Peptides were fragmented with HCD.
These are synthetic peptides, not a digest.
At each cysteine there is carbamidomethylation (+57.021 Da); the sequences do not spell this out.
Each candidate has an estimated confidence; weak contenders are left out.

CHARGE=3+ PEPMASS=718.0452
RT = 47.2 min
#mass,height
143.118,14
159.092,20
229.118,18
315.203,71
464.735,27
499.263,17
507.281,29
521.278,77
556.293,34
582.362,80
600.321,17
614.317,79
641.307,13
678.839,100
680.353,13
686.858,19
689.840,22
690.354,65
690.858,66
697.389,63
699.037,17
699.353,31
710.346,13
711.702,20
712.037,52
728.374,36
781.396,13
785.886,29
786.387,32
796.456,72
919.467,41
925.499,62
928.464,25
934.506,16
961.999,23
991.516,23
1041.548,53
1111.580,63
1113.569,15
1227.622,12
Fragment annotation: y(3) 315.20; y(6) 582.36; y(7) 697.39; y(8) 796.46; y(9) 925.50; y(10) 1111.58; y(10)^2 556.29; y(18)^2 991.52; y(19)^3 699.04; b(5) 499.26; b(8) 781.40; b(9) 928.46; b(9)^2 464.74; b(10) 1041.55; b(10)^2 521.28; b(11) 1227.62; b(11)^2 614.32; b(12)^2 678.84; b(13)^2 728.37; b(14)^2 785.89; b(17)^2 919.47; a(2) 143.12; p-18^3 712.04; int. LD 229.12; immonium W 159.09; b(14)^2+i 786.39
Top hit: GLDGRPGQFLWEVDPGLPAK (0.99)
Modifications: none
Elemental formula: C99H150N26O28
Calculated monoisotopic mass: 2151.1113 Da
Precursor error: +1.2 ppm
Order not shown by the fragments: D3-R5, P6-Q8, P15-L17, P18-K20